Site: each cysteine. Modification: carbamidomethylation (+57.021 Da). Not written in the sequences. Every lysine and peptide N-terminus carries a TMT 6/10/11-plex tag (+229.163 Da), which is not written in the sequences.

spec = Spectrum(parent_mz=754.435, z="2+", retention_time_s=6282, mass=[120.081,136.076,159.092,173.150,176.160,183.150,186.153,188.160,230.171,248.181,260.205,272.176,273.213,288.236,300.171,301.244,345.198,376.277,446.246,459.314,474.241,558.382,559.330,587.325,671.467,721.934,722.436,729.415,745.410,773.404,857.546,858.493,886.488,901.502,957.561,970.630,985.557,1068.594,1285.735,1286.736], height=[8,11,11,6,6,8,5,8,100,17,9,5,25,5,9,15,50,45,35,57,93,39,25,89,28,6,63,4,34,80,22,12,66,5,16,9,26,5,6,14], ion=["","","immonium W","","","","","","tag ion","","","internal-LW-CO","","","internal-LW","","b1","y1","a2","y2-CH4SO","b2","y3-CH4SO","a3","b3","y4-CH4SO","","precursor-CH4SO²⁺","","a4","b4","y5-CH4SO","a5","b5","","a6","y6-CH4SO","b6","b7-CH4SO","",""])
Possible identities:
1. DELWLVM[Oxidation]K - very strong, 99%
Modified residues: oxidation on M7
Matched intensity: 85%
Bonds covered: 7 of 7
Order not fixed by the main ion series: none

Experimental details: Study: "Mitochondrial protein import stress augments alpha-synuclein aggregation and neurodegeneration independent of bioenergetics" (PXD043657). Sample: Mus musculus. Sample conditions: material: spinal cord, Triton X-100 insoluble fraction; extract: 0.5% Triton X-100 insoluble fraction. Proteolytic enzyme: trypsin. The experiment used Orbitrap Fusion Lumos as its mass spectrometer.